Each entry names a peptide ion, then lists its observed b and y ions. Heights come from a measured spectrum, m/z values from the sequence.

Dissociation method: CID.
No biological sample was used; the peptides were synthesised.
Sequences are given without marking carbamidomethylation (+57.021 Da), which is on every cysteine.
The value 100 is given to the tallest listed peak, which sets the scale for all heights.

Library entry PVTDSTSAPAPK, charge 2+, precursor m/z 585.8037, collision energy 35
(197.128, 14%) <b2>, (244.166, 12%) <y2>, (298.176, 9%) <b3>, (315.203, 3%) <y3>
(412.255, 17%) <y4>, (413.203, 16%) <b4>, (437.219, 2%) <y9++>, (483.293, 12%) <y5>
(487.743, 4%) <y10++>, (500.235, 11%) <b5>, (537.277, 5%) <y11++>, (570.325, 25%) <y6>
(601.283, 2%) <b6>, (671.372, 14%) <y7>, (688.315, 5%) <b7>, (758.404, 20%) <y8>
(759.352, 11%) <b8>, (856.405, 3%) <b9>, (873.431, 19%) <y9>, (927.442, 8%) <b10>
(974.479, 100%) <y10>, (1024.495, 2%) <b11>, (1073.547, 6%) <y11>

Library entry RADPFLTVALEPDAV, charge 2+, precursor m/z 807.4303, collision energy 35
(343.172, 2%) <b3>, (401.203, 54%) <y4>, (486.269, 2%) <b9++>, (530.246, 18%) <y5>
(542.811, 4%) <b10++>, (587.294, 2%) <b5>, (607.332, 7%) <b11++>, (643.330, 7%) <y6>
(655.859, 1%) <b12++>, (700.378, 11%) <b6>, (713.372, 2%) <b13++>, (714.367, 22%) <y7>
(748.891, 20%) <b14++>, (900.494, 35%) <b8>, (914.483, 7%) <y9>, (971.531, 17%) <b9>
(1027.567, 1%) <y10>, (1084.615, 53%) <b10>, (1213.658, 100%) <b11>, (1271.688, 2%) <y12>

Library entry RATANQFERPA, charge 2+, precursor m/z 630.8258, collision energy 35
(187.108, 3%) <y2>, (228.146, 2%) <b2>, (329.193, 1%) <b3>, (343.209, 12%) <y3>
(400.230, 2%) <b4>, (459.725, 1%) <b8++>, (472.251, 4%) <y4>, (514.273, 5%) <b5>
(517.257, 1%) <y9++>, (537.776, 100%) <b9++>, (586.302, 16%) <b10++>, (619.320, 6%) <y5>
(642.332, 5%) <b6>, (747.378, 4%) <y6>, (789.400, 7%) <b7>, (861.421, 8%) <y7>
(918.443, 24%) <b8>, (932.458, 7%) <y8>, (1033.506, 18%) <y9>

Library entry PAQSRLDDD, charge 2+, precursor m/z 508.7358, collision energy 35
(169.097, 11%) <b2>, (249.072, 7%) <y2>, (270.648, 1%) <b5++>, (297.156, 11%) <b3>
(327.190, 2%) <b6++>, (364.099, 3%) <y3>, (384.188, 3%) <b4>, (384.704, 46%) <b7++>
(424.691, 4%) <y7++>, (442.217, 100%) <b8++>, (460.209, 3%) <y8++>, (477.183, 8%) <y4>
(540.289, 9%) <b5>, (633.284, 6%) <y5>, (653.373, 11%) <b6>, (720.316, 36%) <y6>
(768.400, 13%) <b7>, (848.374, 45%) <y7>, (883.427, 4%) <b8>, (919.412, 23%) <y8>

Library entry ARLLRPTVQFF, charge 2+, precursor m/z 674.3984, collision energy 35
(228.146, 24%) <b2>, (313.155, 41%) <y2>, (341.230, 7%) <b3>, (404.761, 10%) <b7++>
(441.213, 7%) <y3>, (454.314, 34%) <b4>, (504.287, 21%) <y8++>, (518.325, 97%) <b9++>
(560.829, 7%) <y9++>, (591.859, 100%) <b10++>, (610.415, 48%) <b5>, (638.880, 14%) <y10++>
(641.329, 7%) <y5>, (738.382, 41%) <y6>, (808.515, 7%) <b7>, (894.483, 14%) <y7>
(907.584, 3%) <b8>, (1007.567, 28%) <y8>, (1120.651, 72%) <y9>

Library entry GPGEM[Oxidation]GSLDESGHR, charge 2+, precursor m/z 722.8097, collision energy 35
(212.103, 1%) <b3>, (312.178, 6%) <y2>, (341.146, 14%) <b4>, (369.199, 14%) <y3>
(407.196, 2%) <y7++>, (456.231, 44%) <y4>, (479.223, 2%) <y9++>, (488.181, 11%) <b5>
(545.202, 5%) <b6>, (552.741, 20%) <y10++>, (585.274, 79%) <y5>, (617.262, 14%) <y11++>
(632.234, 3%) <b7>, (635.754, 1%) <b13++>, (645.773, 63%) <y12++>, (694.299, 37%) <y13++>
(700.301, 61%) <y6>, (745.319, 5%) <b8>, (813.385, 38%) <y7>, (860.345, 34%) <b9>
(900.417, 31%) <y8>, (957.438, 100%) <y9>, (989.388, 9%) <b10>, (1076.420, 3%) <b11>
(1104.474, 52%) <y10>, (1133.442, 3%) <b12>, (1233.516, 3%) <y11>, (1270.500, 19%) <b13>
(1290.538, 13%) <y12>

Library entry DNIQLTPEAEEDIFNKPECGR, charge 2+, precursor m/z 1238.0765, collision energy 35
(392.171, 7%) <y3>, (471.220, 7%) <b4>, (521.214, 4%) <y4>, (584.304, 7%) <b5>
(618.266, 82%) <y5>, (685.352, 9%) <b6>, (746.361, 18%) <y6>, (747.338, 13%) <y12++>
(782.404, 2%) <b7>, (860.404, 27%) <y7>, (895.904, 38%) <y15++>, (911.447, 4%) <b8>
(946.428, 27%) <y16++>, (977.973, 4%) <b17++>, (982.484, 7%) <b9>, (1002.970, 9%) <y17++>
(1007.473, 40%) <y8>, (1042.495, 2%) <b18++>, (1067.000, 16%) <y18++>, (1111.527, 9%) <b10>
(1120.557, 56%) <y9>, (1122.510, 11%) <b19++>, (1123.542, 16%) <y19++>, (1151.021, 2%) <b20++>
(1180.563, 84%) <y20++>, (1355.596, 9%) <b12>, (1364.626, 22%) <y11>, (1493.669, 13%) <y12>
(1564.706, 20%) <y13>, (1615.749, 2%) <b14>, (1693.749, 4%) <y14>, (1790.801, 100%) <y15>
(1857.886, 7%) <b16>, (1891.849, 24%) <y16>

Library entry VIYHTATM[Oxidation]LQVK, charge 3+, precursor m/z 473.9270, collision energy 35
(213.160, 16%) <b2>, (317.683, 2%) <y5++>, (343.187, 2%) <b6++>, (368.207, 6%) <y6++>
(374.240, 2%) <y3>, (393.711, 2%) <b7++>, (454.250, 2%) <y8++>, (467.229, 2%) <b8++>
(487.324, 6%) <y4>, (513.282, 2%) <b4>, (522.779, 2%) <y9++>, (523.771, 2%) <b9++>
(587.800, 4%) <b10++>, (604.311, 100%) <y10++>, (634.359, 4%) <y5>, (637.334, 3%) <b11++>
(660.853, 29%) <y11++>, (685.367, 2%) <b6>, (735.407, 4%) <y6>, (907.492, 3%) <y8>

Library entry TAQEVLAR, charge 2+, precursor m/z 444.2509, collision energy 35
(173.092, 13%) <b2>, (175.119, 17%) <y1>, (229.658, 2%) <y4++>, (246.156, 28%) <y2>
(294.179, 1%) <y5++>, (301.151, 6%) <b3>, (358.208, 100%) <y6++>, (359.240, 30%) <y3>
(393.727, 7%) <y7++>, (430.193, 20%) <b4>, (458.309, 23%) <y4>, (529.262, 12%) <b5>
(587.351, 39%) <y5>, (642.346, 10%) <b6>, (713.383, 8%) <b7>, (715.410, 37%) <y6>
(786.447, 1%) <y7>

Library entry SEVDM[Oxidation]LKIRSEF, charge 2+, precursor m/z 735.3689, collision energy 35
(217.082, 12%) <b2>, (431.177, 12%) <b4>, (520.284, 29%) <y8++>, (538.262, 82%) <y4>
(544.792, 35%) <b9++>, (578.213, 35%) <b5>, (588.308, 24%) <b10++>, (627.332, 100%) <y10++>
(651.346, 76%) <y5>, (652.829, 82%) <b11++>, (691.297, 18%) <b6>, (779.441, 53%) <y6>
(819.392, 6%) <b7>, (892.525, 24%) <y7>, (932.476, 29%) <b8>, (1039.560, 12%) <y8>
(1088.577, 12%) <b9>, (1154.587, 12%) <y9>